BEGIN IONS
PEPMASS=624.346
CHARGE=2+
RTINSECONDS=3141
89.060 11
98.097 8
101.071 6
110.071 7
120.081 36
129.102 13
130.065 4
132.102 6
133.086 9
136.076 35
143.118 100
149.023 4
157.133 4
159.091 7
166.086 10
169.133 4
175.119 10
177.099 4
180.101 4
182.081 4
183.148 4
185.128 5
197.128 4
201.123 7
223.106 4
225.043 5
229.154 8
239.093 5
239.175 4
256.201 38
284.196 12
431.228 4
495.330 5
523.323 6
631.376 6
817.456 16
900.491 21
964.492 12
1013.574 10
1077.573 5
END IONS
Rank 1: [+57.0215]-ILM[+15.9949]WTELIR
How sure: high, 85%
PTMs: carbamidomethylation on the N-terminus and oxidation on M3 | Formula: C57H94N14O15S | Calculated mass: 1246.6744 Da | Intensity explained: 52% | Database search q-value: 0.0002
Matched peaks:
- y(1), 175.119
- y(5), 631.376
- y(6), 817.456
- y(7), 964.492
- y(8), 1077.573
- b(2), 284.196
- b(3), 431.228
- y(7)-CH4SO, 900.491
- y(8)-CH4SO, 1013.574
- a(1), 143.118
- a(2), 256.201
- imm(W), 159.091

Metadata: Experimental condition: material: liver. The digest was prepared with trypsin. Ions fragmented via HCD.